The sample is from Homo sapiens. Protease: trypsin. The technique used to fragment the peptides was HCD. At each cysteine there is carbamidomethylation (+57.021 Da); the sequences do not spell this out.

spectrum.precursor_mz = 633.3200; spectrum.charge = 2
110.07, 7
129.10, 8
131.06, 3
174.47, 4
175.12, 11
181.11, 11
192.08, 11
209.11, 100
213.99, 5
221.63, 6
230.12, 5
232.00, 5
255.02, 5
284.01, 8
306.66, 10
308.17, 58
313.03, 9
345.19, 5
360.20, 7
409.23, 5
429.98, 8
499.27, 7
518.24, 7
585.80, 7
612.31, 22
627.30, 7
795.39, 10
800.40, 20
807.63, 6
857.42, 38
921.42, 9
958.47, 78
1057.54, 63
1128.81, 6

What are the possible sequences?
AHVTGPVEDNAR (confidence 99%)

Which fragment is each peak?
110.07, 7 H immonium
129.10, 8 ?
131.06, 3 ?
174.47, 4 ?
175.12, 11 y1
181.11, 11 a2
192.08, 11 ?
209.11, 100 b2
213.99, 5 ?
221.63, 6 ?
230.12, 5 ?
232.00, 5 ?
255.02, 5 ?
284.01, 8 ?
306.66, 10 ?
308.17, 58 b3
313.03, 9 ?
345.19, 5 ?
360.20, 7 y3
409.23, 5 b4
429.98, 8 ?
499.27, 7 ?
518.24, 7 ?
585.80, 7 ?
612.31, 22 ?
627.30, 7 ?
795.39, 10 ?
800.40, 20 y7
807.63, 6 ?
857.42, 38 y8
921.42, 9 ?
958.47, 78 y9
1057.54, 63 y10
1128.81, 6 ?

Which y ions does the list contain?
y1, y3, y7, y8, y9 and y10.

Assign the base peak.
The signal at m/z 209.11 corresponds to b2, namely the first 2 residues (AH), charge 1+.

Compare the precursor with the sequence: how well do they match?
Calculated m/z: 633.3153; error: +7.4 ppm.